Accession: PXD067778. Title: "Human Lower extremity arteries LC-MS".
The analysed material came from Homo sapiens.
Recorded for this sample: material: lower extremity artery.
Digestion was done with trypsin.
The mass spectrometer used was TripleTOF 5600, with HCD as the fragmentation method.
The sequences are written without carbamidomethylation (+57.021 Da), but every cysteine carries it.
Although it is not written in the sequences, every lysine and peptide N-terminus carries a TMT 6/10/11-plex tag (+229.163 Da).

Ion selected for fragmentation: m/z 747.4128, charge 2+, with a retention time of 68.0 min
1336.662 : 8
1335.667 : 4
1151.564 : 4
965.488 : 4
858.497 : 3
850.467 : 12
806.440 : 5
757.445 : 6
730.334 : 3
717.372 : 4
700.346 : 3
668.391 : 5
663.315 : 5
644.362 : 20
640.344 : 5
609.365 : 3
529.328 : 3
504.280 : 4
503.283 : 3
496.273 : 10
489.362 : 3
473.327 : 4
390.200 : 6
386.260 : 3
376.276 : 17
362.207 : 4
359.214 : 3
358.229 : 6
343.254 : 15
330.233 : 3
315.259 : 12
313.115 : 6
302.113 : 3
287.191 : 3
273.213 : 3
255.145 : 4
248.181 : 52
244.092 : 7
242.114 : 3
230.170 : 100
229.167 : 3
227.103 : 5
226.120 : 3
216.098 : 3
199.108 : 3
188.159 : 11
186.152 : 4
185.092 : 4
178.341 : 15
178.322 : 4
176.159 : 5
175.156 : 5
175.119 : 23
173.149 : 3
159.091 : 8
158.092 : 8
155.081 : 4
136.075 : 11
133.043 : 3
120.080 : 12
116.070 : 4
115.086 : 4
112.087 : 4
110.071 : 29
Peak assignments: 175.119 (y1), 850.467 (y8), 965.488 (y9), 1151.564 (y10), 343.254 (b1), 529.328 (b2), 644.362 (b3), 757.445 (b4), 858.497 (b5), 158.092 (y1-NH3), 315.259 (a1), 112.087 (Imm-R-NH3), 159.091 (Imm-W), 230.170 (tag ion)
Call: LWDLTTGTTTR
Confidence in the match: 99%
Molecular formula: C63[13C]4H109N16[15N]O21
Precursor error: +1.5 ppm
Explained intensity: 41%
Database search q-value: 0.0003
From protein: Small ribosomal subunit protein RACK1 (RACK1, P63244)
Location: 89-99
Measured neutral mass: 1492.811 Da
Residues whose order the peaks leave open: T6-T10